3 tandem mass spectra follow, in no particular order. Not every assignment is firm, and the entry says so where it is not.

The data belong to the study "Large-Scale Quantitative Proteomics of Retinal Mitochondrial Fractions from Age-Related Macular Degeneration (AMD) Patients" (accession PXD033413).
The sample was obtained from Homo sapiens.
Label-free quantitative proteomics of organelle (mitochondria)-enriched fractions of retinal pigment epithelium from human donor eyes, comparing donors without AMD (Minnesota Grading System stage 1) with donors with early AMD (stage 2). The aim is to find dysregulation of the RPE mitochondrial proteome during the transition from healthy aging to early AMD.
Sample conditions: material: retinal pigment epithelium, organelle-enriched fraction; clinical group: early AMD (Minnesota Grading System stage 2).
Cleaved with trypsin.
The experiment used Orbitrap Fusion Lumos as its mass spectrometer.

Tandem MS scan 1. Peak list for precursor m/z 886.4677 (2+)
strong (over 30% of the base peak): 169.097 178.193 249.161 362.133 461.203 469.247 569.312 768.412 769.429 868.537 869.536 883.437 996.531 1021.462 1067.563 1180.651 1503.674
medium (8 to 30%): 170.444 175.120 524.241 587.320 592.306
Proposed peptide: LYDSLLALDGHIQSAR (high, 90%)
Ions assigned: y1 = 175.120, y7 = 768.412, y8 = 883.437, y9 = 996.531, y10 = 1067.563, y11 = 1180.651, b5 = 592.306, b4-H2O = 461.203, a2 = 249.161

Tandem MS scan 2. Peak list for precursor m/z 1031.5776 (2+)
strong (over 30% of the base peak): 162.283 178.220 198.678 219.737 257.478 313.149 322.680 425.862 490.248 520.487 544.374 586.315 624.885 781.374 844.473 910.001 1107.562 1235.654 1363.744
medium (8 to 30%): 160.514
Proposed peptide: SGVSLAALKKALAAAGYDVEK (high, 90%)
Ions assigned: y4 = 490.248, y7 = 781.374, y11 = 1107.562, y12 = 1235.654, y13 = 1363.744, b7 = 586.315, b18++ = 844.473, b4-H2O = 313.149

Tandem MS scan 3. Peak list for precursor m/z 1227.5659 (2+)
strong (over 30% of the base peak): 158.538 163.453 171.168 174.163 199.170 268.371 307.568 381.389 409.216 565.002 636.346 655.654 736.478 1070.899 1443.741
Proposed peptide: IHTGEKPYEC[Carbamidomethyl]EEC[Carbamidomethyl]GKAFSRR (low, 60%)
Ions assigned: y5 = 636.346, b4 = 409.216